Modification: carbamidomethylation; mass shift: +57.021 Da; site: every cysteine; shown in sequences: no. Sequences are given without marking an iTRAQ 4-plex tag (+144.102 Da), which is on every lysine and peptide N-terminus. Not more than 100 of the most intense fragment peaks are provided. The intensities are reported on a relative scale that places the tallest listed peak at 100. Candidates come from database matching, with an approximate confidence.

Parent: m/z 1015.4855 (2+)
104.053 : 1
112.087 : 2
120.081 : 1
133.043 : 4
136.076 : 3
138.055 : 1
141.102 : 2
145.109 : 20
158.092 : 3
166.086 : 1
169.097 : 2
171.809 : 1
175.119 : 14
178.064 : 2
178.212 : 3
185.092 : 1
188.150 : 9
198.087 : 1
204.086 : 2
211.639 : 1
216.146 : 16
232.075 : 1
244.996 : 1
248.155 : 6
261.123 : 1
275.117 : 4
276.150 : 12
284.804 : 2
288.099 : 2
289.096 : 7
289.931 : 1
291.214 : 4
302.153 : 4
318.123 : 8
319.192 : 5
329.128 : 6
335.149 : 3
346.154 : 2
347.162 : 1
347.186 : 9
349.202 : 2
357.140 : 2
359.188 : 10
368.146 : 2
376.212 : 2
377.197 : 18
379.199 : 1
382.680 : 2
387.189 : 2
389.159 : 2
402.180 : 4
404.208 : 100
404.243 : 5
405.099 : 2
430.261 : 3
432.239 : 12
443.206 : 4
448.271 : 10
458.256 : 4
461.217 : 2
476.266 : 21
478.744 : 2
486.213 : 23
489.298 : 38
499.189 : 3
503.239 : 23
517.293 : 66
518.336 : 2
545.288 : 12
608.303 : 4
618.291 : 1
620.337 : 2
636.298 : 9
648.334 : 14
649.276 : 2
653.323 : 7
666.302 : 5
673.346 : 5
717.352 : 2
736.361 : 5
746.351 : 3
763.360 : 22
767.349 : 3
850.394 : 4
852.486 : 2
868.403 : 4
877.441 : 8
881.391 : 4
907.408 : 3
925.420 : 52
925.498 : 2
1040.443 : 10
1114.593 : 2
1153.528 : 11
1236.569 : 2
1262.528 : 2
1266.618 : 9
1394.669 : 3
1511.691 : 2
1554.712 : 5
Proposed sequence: MTVCQLIDGTTYPACR - firm
Modifications: only the fixed ones; Formula: C82[13C]3H140N23[15N]O27S3; Mass error: +0.6 ppm; Matched intensity: 45%; Protein match: Probable inactive ribonuclease-like protein 12 (Rnase12, Q5GAM8); Taxon: Mus musculus; Residues the ladder does not order: P13-A14
Labelled peaks:
104.05 → M immonium
112.09 → R-NH3 immonium
133.04 → C(cam) immonium
136.08 → Y immonium
145.11 → intact tag
158.09 → y1-NH3
175.12 → y1
248.16 → a1
276.15 → b1
318.12 → y2-NH3
329.13 → internal PAC
335.15 → y2
349.20 → a2
359.19 → b2-H2O
377.20 → b2
387.19 → internal IDGT
389.16 → y3-NH3
402.18 → internal CQL
448.27 → a3
458.26 → b3-H2O
476.27 → b3
486.21 → y4-NH3
503.24 → y4
608.30 → a4
618.29 → b4-H2O
636.30 → b4
649.28 → y5-NH3
666.30 → y5
746.35 → b5-H2O
767.35 → y6
850.39 → y7-H2O
868.40 → y7
877.44 → b6
907.41 → y8-H2O
925.42 → y8
1040.44 → y9
1153.53 → y10
1266.62 → y11
1394.67 → y12
1554.71 → y13

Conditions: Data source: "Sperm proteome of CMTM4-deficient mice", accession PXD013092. Sample: Mus musculus. Enzyme used for proteolysis: trypsin. Analysis was carried out on Q Exactive.